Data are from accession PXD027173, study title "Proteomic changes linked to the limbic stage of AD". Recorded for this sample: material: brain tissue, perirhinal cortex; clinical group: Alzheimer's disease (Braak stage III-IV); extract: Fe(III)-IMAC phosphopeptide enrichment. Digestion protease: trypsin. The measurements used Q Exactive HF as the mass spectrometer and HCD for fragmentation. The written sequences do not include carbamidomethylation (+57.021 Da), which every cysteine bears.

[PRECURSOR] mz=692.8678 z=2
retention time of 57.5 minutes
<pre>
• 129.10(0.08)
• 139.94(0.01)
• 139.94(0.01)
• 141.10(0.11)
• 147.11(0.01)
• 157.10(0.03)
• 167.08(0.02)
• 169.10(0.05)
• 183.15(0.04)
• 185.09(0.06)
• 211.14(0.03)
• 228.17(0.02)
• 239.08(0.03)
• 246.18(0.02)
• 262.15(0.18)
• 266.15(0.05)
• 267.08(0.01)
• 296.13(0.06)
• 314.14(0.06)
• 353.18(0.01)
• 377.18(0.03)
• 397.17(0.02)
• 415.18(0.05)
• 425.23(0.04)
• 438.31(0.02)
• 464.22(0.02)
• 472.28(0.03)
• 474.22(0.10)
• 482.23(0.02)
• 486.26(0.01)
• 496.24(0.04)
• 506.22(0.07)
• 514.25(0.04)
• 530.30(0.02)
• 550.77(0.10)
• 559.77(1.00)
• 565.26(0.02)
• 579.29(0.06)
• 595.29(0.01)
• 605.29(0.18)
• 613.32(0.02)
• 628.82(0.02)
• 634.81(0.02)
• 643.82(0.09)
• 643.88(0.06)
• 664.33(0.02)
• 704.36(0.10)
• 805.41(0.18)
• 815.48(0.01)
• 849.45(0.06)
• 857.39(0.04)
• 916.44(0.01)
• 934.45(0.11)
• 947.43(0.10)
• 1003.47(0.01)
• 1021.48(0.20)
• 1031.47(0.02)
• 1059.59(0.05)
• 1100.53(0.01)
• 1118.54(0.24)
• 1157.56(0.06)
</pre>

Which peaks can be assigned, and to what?
129.10 (y1-H2O); 147.11 (y1); 211.14 (b2-NH3); 228.17 (b2); 246.18 (y2); 425.23 (y9-H3PO4++); 438.31 (b4); 472.28 (y4); 474.22 (y9++); 530.30 (y11-H3PO4++); 579.29 (y11++); 628.82 (y12++); 643.88 (parent-H3PO4++); 815.48 (b9-H3PO4); 849.45 (y9-H3PO4); 947.43 (y9); 1059.59 (y11-H3PO4); 1157.56 (y11)

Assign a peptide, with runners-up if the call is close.
KVPLPGPGS[Phospho]PEVK
Confidence: very high
Runners-up: none

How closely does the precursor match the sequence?
Calc. m/z 692.8654, error +3.4 ppm.

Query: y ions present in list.
y1, y2, y4, y9, y11 and y12.

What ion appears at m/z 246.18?
That's y2 at m/z 246.18, in other words the last 2 residues (VK), charge 1+.